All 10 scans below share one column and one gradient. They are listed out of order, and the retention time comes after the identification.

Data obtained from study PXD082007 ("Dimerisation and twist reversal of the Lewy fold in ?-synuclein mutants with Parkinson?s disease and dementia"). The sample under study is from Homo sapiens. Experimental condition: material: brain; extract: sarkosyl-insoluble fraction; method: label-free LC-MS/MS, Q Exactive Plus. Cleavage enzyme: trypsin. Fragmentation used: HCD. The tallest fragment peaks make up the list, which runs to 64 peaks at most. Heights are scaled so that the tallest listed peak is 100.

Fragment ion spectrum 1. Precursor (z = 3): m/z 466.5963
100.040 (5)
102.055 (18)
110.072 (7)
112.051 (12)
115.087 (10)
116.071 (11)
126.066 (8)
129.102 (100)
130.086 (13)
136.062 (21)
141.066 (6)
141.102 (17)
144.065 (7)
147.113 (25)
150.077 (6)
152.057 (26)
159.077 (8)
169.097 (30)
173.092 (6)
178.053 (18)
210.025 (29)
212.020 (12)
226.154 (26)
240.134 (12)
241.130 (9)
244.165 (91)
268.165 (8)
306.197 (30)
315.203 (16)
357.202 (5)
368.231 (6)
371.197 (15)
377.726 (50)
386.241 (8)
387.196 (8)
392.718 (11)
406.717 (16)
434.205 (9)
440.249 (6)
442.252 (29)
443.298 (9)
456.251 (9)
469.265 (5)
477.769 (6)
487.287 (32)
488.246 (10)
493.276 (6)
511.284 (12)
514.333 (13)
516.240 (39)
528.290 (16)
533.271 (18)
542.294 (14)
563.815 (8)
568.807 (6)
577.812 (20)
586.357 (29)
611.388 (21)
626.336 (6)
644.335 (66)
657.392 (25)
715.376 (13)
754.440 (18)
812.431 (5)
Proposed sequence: TREEKPAVTAAPK (0.99)
What each peak is:
| m/z | ion |
|---|---|
| 102.055 | immonium E |
| 129.102 | y1-H2O |
| 130.086 | y1-NH3 |
| 141.102 | internal PA-CO |
| 147.113 | y1 |
| 169.097 | internal PA |
| 173.092 | internal TA |
| 226.154 | y2-H2O |
| 240.134 | internal AAP |
| 241.130 | b2-NH3 |
| 244.165 | y2 |
| 268.165 | internal PAV |
| 315.203 | y3 |
| 368.231 | y4-H2O |
| 371.197 | b6++ |
| 377.726 | y8++ |
| 386.241 | y4 |
| 387.196 | b3 |
| 406.717 | b7++ |
| 440.249 | internal PAVTA |
| 456.251 | b8++ |
| 487.287 | y5 |
| 488.246 | a4 |
| 511.284 | internal PAVTAA |
| 516.240 | b4 |
| 542.294 | b10++ |
| 568.807 | b11-H2O++ |
| 577.812 | b11++ |
| 586.357 | y6 |
| 626.336 | b12++ |
| 644.335 | b5 |
| 657.392 | y7 |
| 754.440 | y8 |
| 812.431 | b7 |
RT: 15.7 min

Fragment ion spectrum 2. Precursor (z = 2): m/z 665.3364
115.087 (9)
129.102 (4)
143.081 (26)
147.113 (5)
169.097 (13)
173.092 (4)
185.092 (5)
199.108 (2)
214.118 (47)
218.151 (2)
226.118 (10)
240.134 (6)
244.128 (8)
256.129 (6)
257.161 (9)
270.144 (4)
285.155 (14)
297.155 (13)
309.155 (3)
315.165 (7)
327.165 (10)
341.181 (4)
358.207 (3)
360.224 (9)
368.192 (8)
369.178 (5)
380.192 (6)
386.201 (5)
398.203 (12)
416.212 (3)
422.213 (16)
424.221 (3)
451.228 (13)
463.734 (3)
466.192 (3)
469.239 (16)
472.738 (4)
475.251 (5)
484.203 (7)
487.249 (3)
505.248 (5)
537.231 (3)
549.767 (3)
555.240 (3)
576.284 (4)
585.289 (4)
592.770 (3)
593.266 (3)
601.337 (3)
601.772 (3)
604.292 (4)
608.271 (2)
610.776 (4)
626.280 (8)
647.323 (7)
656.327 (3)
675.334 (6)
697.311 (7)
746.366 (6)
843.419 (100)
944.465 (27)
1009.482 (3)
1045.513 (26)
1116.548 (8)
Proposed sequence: AAAATTPAAEDAAAK (0.99)
What each peak is:
| m/z | ion |
|---|---|
| 115.087 | a2 |
| 129.102 | y1-H2O |
| 143.081 | b2 |
| 147.113 | y1 |
| 169.097 | internal PA |
| 173.092 | internal AT |
| 199.108 | internal TP |
| 214.118 | b3 |
| 218.151 | y2 |
| 226.118 | internal AAT-H2O |
| 240.134 | internal PAA |
| 244.128 | internal AAT |
| 257.161 | a4 |
| 270.144 | internal TPA |
| 285.155 | b4 |
| 315.165 | internal AAAT |
| 341.181 | internal TPAA |
| 358.207 | a5 |
| 360.224 | y4 |
| 368.192 | b5-H2O |
| 369.178 | internal PAAE |
| 386.201 | b5 |
| 422.213 | y9++ |
| 463.734 | y10-H2O++ |
| 469.239 | b6-H2O |
| 472.738 | y10++ |
| 475.251 | y5 |
| 484.203 | internal PAAED |
| 487.249 | b6 |
| 555.240 | internal PAAEDA |
| 585.289 | y13-H2O++ |
| 604.292 | y6 |
| 656.327 | parent-H2O++ |
| 675.334 | y7 |
| 746.366 | y8 |
| 843.419 | y9 |
| 944.465 | y10 |
| 1045.513 | y11 |
| 1116.548 | y12 |
RT: 21.0 min

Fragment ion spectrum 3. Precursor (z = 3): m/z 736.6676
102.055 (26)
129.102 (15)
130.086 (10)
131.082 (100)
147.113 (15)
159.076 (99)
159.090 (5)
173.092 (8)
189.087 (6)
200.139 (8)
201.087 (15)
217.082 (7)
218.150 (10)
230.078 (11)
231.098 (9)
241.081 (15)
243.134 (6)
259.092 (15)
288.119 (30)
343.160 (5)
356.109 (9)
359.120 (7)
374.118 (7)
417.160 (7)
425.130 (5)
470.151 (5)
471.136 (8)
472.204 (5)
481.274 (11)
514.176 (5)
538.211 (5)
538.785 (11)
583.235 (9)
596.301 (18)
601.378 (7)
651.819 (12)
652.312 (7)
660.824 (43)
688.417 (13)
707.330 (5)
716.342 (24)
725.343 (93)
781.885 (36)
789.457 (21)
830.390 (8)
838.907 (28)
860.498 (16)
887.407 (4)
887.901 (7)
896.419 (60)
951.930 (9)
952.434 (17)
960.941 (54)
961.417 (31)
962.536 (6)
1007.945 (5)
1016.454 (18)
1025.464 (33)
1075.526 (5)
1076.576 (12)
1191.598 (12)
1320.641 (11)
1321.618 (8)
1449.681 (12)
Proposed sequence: SAEEDNLEEDDTATSGRGLAK (0.99)
What each peak is:
| m/z | ion |
|---|---|
| 102.055 | immonium E |
| 129.102 | y1-H2O |
| 130.086 | y1-NH3 |
| 131.082 | a2 |
| 147.113 | y1 |
| 159.076 | b2 |
| 173.092 | internal TA |
| 189.087 | internal TS |
| 200.139 | y2-H2O |
| 201.087 | internal AE |
| 217.082 | internal DT |
| 218.150 | y2 |
| 230.078 | internal DN |
| 231.098 | internal EE-CO |
| 241.081 | internal EE-H2O |
| 243.134 | internal LE |
| 259.092 | internal EE |
| 288.119 | b3 |
| 343.160 | internal DNL |
| 356.109 | internal EED-H2O |
| 359.120 | internal EDN |
| 374.118 | internal EED |
| 417.160 | b4 |
| 472.204 | internal EDNL |
| 481.274 | y10++ |
| 514.176 | b5-H2O |
| 538.785 | y11++ |
| 596.301 | y12++ |
| 601.378 | y6 |
| 651.819 | y13-H2O++ |
| 652.312 | y13-NH3++ |
| 660.824 | y13++ |
| 688.417 | y7 |
| 716.342 | y14-H2O++ |
| 725.343 | y14++ |
| 781.885 | y15++ |
| 789.457 | y8 |
| 830.390 | y16-NH3++ |
| 838.907 | y16++ |
| 860.498 | y9 |
| 887.901 | y17-NH3++ |
| 896.419 | y17++ |
| 951.930 | y18-H2O++ |
| 952.434 | y18-NH3++ |
| 960.941 | y18++ |
| 1016.454 | y19-H2O++ |
| 1025.464 | y19++ |
| 1076.576 | y11 |
| 1191.598 | y12 |
| 1320.641 | y13 |
| 1449.681 | y14 |
RT: 55.3 min

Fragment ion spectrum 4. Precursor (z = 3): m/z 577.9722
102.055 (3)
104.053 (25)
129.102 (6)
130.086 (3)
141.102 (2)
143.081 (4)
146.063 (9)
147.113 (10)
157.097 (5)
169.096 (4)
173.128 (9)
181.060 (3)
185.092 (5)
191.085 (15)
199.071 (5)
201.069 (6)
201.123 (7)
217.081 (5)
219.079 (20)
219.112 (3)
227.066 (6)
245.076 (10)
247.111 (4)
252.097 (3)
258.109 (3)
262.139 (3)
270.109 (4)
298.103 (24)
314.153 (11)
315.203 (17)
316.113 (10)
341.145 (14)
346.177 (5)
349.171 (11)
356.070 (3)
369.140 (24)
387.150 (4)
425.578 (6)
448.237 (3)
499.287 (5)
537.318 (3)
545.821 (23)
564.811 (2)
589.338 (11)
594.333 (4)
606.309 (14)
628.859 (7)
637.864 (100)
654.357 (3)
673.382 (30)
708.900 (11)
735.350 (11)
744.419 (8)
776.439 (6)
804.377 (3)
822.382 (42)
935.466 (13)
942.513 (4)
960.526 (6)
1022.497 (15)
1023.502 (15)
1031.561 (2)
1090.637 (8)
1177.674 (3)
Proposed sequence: EN[+0.9840]AAAPSPVRAPAPSPAK (0.95)
What each peak is:
| m/z | ion |
|---|---|
| 102.055 | a1 |
| 129.102 | y1-H2O |
| 130.086 | y1-NH3 |
| 141.102 | internal AP-CO |
| 143.081 | internal AA |
| 147.113 | y1 |
| 157.097 | internal PS-CO |
| 169.096 | internal AP |
| 185.092 | internal PS |
| 201.123 | y2-NH3 |
| 217.081 | a2 |
| 227.066 | b2-H2O |
| 245.076 | b2 |
| 258.109 | internal N[+0.9840]AA |
| 298.103 | b3-H2O |
| 315.203 | y3 |
| 316.113 | b3 |
| 369.140 | b4-H2O |
| 387.150 | b4 |
| 499.287 | y5 |
| 545.821 | y11++ |
| 589.338 | y12++ |
| 628.859 | y13-H2O++ |
| 637.864 | y13++ |
| 673.382 | y14++ |
| 708.900 | y15++ |
| 744.419 | y16++ |
| 1090.637 | y11 |
| 1177.674 | y12 |
RT: 49.0 min

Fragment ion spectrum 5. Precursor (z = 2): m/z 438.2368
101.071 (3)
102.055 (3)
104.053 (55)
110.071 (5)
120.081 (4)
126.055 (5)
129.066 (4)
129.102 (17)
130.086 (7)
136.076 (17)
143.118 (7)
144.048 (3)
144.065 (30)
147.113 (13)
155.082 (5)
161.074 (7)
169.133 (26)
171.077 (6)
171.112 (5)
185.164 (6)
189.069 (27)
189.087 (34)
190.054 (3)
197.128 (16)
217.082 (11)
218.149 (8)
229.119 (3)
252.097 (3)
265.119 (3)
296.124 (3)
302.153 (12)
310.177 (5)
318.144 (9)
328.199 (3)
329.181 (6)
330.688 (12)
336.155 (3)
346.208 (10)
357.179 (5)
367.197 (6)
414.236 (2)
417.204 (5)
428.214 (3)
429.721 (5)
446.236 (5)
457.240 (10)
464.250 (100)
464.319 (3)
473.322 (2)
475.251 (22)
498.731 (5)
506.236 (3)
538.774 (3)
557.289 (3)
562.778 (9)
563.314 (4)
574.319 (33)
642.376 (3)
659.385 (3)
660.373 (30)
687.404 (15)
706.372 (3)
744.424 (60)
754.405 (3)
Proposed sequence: MGLVEQAK (0.99)
What each peak is:
| m/z | ion |
|---|---|
| 101.071 | immonium Q |
| 102.055 | immonium E |
| 104.053 | immonium M |
| 129.102 | y1-H2O |
| 130.086 | y1-NH3 |
| 147.113 | y1 |
| 161.074 | a2 |
| 189.069 | b2 |
| 218.149 | y2 |
| 302.153 | b3 |
| 328.199 | y3-H2O |
| 329.181 | y3-NH3 |
| 346.208 | y3 |
| 357.179 | internal VEQ |
| 428.214 | internal VEQA |
| 429.721 | parent-NH3++ |
| 457.240 | y4-H2O |
| 475.251 | y4 |
| 557.289 | y5-NH3 |
| 574.319 | y5 |
| 687.404 | y6 |
| 744.424 | y7 |
RT: 38.1 min

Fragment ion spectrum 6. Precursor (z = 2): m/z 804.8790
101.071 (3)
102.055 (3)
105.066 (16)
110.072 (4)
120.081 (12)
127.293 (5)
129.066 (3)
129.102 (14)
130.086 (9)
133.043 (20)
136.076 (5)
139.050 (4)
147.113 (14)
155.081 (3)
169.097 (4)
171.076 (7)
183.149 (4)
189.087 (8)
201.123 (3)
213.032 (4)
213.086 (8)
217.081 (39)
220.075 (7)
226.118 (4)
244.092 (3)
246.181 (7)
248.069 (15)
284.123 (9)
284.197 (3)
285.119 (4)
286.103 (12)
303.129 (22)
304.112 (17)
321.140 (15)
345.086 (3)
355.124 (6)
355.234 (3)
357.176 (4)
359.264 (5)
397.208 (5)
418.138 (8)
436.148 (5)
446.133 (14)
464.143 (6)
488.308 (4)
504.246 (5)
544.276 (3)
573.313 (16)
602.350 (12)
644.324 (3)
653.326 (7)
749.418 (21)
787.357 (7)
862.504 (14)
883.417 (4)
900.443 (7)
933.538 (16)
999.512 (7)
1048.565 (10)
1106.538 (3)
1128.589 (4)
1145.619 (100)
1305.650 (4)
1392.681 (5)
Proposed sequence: TDSC[+57.0215]PDALFNELVK (0.99)
What each peak is:
| m/z | ion |
|---|---|
| 102.055 | immonium E |
| 120.081 | immonium F |
| 129.102 | y1-H2O |
| 130.086 | y1-NH3 |
| 133.043 | immonium C(cam) |
| 147.113 | y1 |
| 189.087 | a2 |
| 213.086 | internal PD |
| 217.081 | b2 |
| 220.075 | internal SC[+57.0215]-CO |
| 244.092 | internal NE |
| 246.181 | y2 |
| 248.069 | internal SC[+57.0215] |
| 284.123 | internal PDA |
| 286.103 | b3-H2O |
| 304.112 | b3 |
| 357.176 | internal NEL |
| 359.264 | y3 |
| 397.208 | internal PDAL |
| 436.148 | a4 |
| 446.133 | b4-H2O |
| 464.143 | b4 |
| 488.308 | y4 |
| 504.246 | internal LFNE |
| 544.276 | internal PDALF |
| 573.313 | y10++ |
| 602.350 | y5 |
| 644.324 | y11-H2O++ |
| 653.326 | y11++ |
| 749.418 | y6 |
| 862.504 | y7 |
| 933.538 | y8 |
| 1048.565 | y9 |
| 1128.589 | y10-NH3 |
| 1145.619 | y10 |
| 1305.650 | y11 |
| 1392.681 | y12 |
RT: 147.1 min

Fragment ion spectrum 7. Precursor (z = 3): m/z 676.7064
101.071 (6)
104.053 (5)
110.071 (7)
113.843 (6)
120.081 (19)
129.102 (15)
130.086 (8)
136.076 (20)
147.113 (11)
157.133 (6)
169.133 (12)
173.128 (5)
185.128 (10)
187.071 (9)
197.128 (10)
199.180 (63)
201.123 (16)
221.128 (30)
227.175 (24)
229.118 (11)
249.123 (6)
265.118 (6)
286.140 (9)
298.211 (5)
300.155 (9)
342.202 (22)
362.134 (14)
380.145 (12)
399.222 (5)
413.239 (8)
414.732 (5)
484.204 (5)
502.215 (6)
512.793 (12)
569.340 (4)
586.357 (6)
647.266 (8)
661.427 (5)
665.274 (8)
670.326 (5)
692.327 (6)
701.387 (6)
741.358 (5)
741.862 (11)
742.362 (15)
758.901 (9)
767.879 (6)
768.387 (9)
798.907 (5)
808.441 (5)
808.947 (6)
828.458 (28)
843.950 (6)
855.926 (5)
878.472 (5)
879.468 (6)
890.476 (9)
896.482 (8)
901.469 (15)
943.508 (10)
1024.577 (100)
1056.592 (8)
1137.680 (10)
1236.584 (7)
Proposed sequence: LLDAVDTYIPVPARDLEK (0.99)
What each peak is:
| m/z | ion |
|---|---|
| 129.102 | y1-H2O |
| 130.086 | y1-NH3 |
| 136.076 | immonium Y |
| 147.113 | y1 |
| 169.133 | internal PV-CO |
| 187.071 | internal DA |
| 197.128 | internal PV |
| 199.180 | a2 |
| 201.123 | internal LD-CO |
| 227.175 | b2 |
| 229.118 | internal LD |
| 265.118 | internal TY |
| 286.140 | internal DAV |
| 300.155 | internal LDA |
| 342.202 | b3 |
| 362.134 | internal DTY-H2O |
| 380.145 | internal DTY |
| 399.222 | internal LDAV |
| 413.239 | b4 |
| 414.732 | y7++ |
| 512.793 | y9++ |
| 569.340 | y10++ |
| 701.387 | y12++ |
| 758.901 | y13++ |
| 808.441 | y14++ |
| 808.947 | y14++ 13C |
| 828.458 | y7 |
| 843.950 | y15++ |
| 901.469 | y16++ |
| 1024.577 | y9 |
RT: 145.4 min

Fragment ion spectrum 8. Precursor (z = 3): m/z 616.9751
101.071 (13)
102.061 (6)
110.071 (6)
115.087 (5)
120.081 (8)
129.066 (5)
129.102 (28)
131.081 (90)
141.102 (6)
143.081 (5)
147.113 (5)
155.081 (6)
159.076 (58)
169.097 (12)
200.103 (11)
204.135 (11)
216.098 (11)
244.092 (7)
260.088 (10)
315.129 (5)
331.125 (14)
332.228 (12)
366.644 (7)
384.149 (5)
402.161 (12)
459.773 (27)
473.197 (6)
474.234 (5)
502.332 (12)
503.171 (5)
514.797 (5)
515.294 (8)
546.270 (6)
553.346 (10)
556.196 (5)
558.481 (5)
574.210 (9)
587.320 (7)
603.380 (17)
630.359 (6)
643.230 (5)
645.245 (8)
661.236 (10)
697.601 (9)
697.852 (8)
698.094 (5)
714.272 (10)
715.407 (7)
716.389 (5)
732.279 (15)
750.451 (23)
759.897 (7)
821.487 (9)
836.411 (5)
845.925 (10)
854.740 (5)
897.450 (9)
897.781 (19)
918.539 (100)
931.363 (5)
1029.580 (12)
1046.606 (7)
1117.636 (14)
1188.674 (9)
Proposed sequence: SAGDSGDAAAQPAFTGIKGK (0.99)
What each peak is:
| m/z | ion |
|---|---|
| 101.071 | immonium Q |
| 115.087 | internal AA-CO |
| 120.081 | immonium F |
| 129.066 | internal AG |
| 129.102 | y1-H2O |
| 131.081 | a2 |
| 141.102 | internal PA-CO |
| 143.081 | internal AA |
| 147.113 | y1 |
| 159.076 | b2 |
| 169.097 | internal PA |
| 200.103 | internal AQ |
| 204.135 | y2 |
| 216.098 | b3 |
| 244.092 | internal AGD |
| 260.088 | internal GDS |
| 315.129 | internal GDAA |
| 331.125 | b4 |
| 332.228 | y3 |
| 459.773 | y9++ |
| 474.234 | internal PAFTG |
| 502.332 | y5 |
| 514.797 | y10-H2O++ |
| 515.294 | y10-NH3++ |
| 587.320 | internal PAFTGI |
| 603.380 | y6 |
| 630.359 | y13++ |
| 643.230 | b8-H2O |
| 661.236 | b8 |
| 714.272 | b9-H2O |
| 716.389 | y15++ |
| 732.279 | b9 |
| 750.451 | y7 |
| 759.897 | y16++ |
| 821.487 | y8 |
| 845.925 | y18++ |
| 918.539 | y9 |
| 931.363 | b11 |
| 1029.580 | y10-NH3 |
| 1046.606 | y10 |
| 1117.636 | y11 |
| 1188.674 | y12 |
RT: 61.3 min

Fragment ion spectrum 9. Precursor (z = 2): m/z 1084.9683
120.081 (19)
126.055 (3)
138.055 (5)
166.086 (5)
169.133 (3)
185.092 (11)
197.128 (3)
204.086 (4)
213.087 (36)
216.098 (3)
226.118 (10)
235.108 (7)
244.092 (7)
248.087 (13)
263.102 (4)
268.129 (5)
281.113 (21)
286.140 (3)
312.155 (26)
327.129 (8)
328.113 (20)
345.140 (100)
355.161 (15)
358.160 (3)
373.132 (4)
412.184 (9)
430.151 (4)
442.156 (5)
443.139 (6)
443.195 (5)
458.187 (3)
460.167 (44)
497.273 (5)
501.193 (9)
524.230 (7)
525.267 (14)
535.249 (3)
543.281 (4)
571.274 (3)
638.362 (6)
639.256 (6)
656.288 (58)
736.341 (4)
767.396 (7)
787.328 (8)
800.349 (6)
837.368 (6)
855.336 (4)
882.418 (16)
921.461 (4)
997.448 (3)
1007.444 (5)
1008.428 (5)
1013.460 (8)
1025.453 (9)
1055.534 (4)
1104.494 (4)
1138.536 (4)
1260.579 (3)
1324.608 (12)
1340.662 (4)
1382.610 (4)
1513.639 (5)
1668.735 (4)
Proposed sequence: NEEGAPQEGILEDMPVDPDN (0.99)
What each peak is:
| m/z | ion |
|---|---|
| 169.133 | internal PV-CO |
| 185.092 | internal DP-CO |
| 197.128 | internal PV |
| 213.087 | internal DP |
| 216.098 | a2 |
| 226.118 | internal PQ |
| 244.092 | b2 |
| 248.087 | y2 |
| 312.155 | internal PVD |
| 327.129 | y3-H2O |
| 328.113 | y3-NH3 |
| 345.140 | y3 |
| 355.161 | internal PQE |
| 358.160 | internal LED |
| 373.132 | b3 |
| 412.184 | internal PQEG |
| 442.156 | y4-H2O |
| 443.139 | y4-NH3 |
| 443.195 | internal DMPV |
| 460.167 | y4 |
| 501.193 | b5 |
| 524.230 | internal PVDPD |
| 525.267 | internal PQEGI |
| 639.256 | y6-NH3 |
| 656.288 | y6 |
| 787.328 | y7 |
| 1007.444 | b10-H2O |
| 1008.428 | b10-NH3 |
| 1025.453 | b10 |
| 1138.536 | b11 |
| 1382.610 | b13 |
| 1513.639 | b14 |
| 1668.735 | y15 |
RT: 144.8 min

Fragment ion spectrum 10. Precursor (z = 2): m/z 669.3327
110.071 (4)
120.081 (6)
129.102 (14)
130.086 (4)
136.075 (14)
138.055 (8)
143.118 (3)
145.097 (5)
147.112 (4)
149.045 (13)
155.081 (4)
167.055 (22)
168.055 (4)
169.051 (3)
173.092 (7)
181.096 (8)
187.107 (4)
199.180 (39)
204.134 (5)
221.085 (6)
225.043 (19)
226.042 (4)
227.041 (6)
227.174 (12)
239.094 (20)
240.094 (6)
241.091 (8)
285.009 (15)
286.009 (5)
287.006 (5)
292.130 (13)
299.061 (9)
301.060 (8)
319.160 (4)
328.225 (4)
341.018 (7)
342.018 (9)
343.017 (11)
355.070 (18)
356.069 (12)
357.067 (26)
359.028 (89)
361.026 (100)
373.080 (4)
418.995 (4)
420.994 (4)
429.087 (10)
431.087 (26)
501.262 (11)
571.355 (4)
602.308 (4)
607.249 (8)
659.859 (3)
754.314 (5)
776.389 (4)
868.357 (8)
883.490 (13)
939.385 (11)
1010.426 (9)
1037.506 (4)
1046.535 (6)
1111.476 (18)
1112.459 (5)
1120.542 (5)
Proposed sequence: LITAANFC[+57.0215]QN[+0.9840]GK (0.90)
What each peak is:
| m/z | ion |
|---|---|
| 120.081 | immonium F |
| 129.102 | y1-H2O |
| 130.086 | y1-NH3 |
| 147.112 | y1 |
| 187.107 | y2-NH3 |
| 199.180 | a2 |
| 204.134 | y2 |
| 227.174 | b2 |
| 319.160 | y3 |
| 328.225 | b3 |
| 607.249 | y5 |
| 754.314 | y6 |
| 868.357 | y7 |
| 939.385 | y8 |
| 1010.426 | y9 |
| 1111.476 | y10 |
RT: 83.3 min